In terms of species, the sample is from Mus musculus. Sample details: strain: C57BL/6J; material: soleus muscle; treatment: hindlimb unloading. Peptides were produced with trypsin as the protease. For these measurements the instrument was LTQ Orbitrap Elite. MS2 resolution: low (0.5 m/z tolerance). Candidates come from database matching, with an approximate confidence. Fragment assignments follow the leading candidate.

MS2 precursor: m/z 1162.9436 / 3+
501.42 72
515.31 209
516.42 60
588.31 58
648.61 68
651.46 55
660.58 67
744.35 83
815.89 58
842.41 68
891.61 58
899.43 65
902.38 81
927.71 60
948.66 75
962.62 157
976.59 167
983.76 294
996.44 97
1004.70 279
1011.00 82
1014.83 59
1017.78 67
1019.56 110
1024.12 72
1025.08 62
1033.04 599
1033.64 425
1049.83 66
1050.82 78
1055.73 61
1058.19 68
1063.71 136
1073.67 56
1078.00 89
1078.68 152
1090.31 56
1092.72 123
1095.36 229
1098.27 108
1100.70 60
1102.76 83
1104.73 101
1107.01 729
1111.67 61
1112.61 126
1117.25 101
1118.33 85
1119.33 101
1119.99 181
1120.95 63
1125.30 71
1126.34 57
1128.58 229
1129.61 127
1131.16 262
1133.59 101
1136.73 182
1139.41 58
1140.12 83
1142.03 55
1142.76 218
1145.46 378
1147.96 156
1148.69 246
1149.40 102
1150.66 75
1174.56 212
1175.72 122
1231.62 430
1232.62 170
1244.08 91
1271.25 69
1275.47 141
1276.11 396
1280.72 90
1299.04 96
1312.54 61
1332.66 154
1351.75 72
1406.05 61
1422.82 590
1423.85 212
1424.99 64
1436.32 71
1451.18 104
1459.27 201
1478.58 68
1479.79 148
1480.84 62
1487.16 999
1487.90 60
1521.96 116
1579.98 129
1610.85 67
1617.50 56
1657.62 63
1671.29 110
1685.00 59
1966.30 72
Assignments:
1487.16 → b26^2+
1107.01 → b19^2+
1033.04 → b18^2+
1422.82 → y13
1276.11 → y12
983.76 → b17^2+
1423.85 → y13 iso1
1174.56 → y11
515.31 → y5
962.62 → y9
1175.72 → y11 iso1
1521.96 → y14
1671.29 → b30^2+
1299.04 → b23^2+
1102.76 → a10
902.38 → b16^2+
1966.30 → b17
1271.25 → y23^2+
1058.19 → y19^2+
648.61 → b5
1017.78 → b9
516.42 → y5 iso1
1487.90 → b13
1685.00 → y15
891.61 → y8
First choice: IH(+57.02)KLVIANALIEDEGEYVFTPDAYNVPLSAK
How sure: 20%
Lower-ranked matches: IHK(+57.02)LVIANALIEDEGEYVFTPDAYNVPLSAK (20%); (+57.02)-IHKLVIANALIEDEGEYVFTPDAYNVPLSAK (15%); something unlisted (45%)
The peaks do not settle the modification site.
Observed mass: 3485.809 Da